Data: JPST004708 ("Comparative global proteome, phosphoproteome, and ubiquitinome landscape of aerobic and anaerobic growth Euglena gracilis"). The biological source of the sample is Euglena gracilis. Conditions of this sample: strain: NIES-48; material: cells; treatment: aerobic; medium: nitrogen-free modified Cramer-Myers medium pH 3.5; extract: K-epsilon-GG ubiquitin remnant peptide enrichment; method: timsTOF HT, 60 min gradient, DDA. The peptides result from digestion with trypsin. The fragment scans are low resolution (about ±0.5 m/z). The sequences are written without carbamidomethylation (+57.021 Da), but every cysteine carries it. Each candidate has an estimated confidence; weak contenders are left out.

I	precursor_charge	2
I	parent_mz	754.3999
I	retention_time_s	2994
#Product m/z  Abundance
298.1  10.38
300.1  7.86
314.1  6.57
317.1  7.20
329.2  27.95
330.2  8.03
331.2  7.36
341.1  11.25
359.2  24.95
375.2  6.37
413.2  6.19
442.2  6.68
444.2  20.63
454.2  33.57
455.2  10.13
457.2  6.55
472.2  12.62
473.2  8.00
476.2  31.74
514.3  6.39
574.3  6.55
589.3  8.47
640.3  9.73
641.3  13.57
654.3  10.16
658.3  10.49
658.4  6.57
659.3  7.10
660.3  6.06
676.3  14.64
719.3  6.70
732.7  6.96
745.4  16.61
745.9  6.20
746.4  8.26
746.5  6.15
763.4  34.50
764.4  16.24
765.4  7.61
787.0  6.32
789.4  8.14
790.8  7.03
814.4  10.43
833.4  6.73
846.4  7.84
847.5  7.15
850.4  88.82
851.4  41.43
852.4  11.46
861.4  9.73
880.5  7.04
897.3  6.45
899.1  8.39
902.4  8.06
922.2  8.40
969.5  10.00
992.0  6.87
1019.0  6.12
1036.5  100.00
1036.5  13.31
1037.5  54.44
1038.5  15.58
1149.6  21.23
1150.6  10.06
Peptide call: SLGTIWSSSLFPGR [almost certain, 99%]
Modified residues: none
Chemical formula: C69H106N18O20
Calculated mass: 1506.7831 Da
Backbone bonds with an ion: 9 of 13
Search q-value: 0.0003
Observed mass: 1506.785 Da
Residues the ladder does not order: S1-L2, G3-T4, P12-R14
Peak annotations: [(1036.5, "y9"), (850.4, "y8"), (851.4, "y8 isotope"), (763.4, "y7"), (454.2, "b5-H2O"), (476.2, "y4"), (329.2, "y3"), (359.2, "b4"), (1149.6, "y10"), (444.2, "a5"), (764.4, "y7 isotope"), (676.3, "y6"), (641.3, "b6-NH3"), (472.2, "b5"), (341.1, "b4-H2O"), (658.3, "b6"), (814.4, "b8-H2O"), (654.3, "y12 2+"), (455.2, "b5-H2O isotope"), (1150.6, "y10 isotope"), (640.3, "b6-H2O"), (589.3, "y5"), (833.4, "y8-NH3")]